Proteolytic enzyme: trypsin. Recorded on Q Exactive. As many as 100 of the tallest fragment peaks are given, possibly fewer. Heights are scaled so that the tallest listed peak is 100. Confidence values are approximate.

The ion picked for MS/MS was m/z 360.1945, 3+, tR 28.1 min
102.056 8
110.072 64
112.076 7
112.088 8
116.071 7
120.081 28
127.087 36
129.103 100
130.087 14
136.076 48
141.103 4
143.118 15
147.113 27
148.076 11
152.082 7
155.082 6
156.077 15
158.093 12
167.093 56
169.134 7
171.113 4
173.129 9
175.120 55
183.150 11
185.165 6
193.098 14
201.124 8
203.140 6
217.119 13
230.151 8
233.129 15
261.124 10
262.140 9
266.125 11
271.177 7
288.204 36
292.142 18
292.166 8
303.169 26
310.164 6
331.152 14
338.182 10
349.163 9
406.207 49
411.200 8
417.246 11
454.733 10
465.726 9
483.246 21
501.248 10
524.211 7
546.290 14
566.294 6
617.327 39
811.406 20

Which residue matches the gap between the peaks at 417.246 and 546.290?
The interval measures 129.044 and matches glutamate (E), residue mass 129.043.

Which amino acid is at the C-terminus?
Arginine (R).

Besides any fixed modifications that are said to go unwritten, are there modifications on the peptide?
Yes. To report: carbamidomethylation on H4.

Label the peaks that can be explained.
175.120 y1 +R, 288.204 y2 +L, 417.246 y3 +E, 546.290 y4 +E, 617.327 y5 +A, 811.406 y6 +H[Carbamidomethyl], 406.207 y6++, 454.733 y7++ +P, 483.246 y8++ +G, 171.113 b2 +LG, 158.093 y1-NH3, 271.177 y2-NH3, 143.118 a2, 349.163 int. GPH[Carbamidomethyl], 524.211 int. H[Carbamidomethyl]AEE, 102.056 imm. E, 110.072 imm. H, 112.088 imm. R-NH3

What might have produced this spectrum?
LGPH[Carbamidomethyl]AEELR - 90%

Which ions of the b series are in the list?
b2.

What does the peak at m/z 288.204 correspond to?
The ion y2 accounts for m/z 288.204: the last 2 residues (LR), charge 1+.

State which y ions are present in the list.
y1, y2, y3, y4, y5, y6, y7 and y8.

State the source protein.
Apolipoprotein A-IV (APOA4, F6RZ27), residues 138 to 146.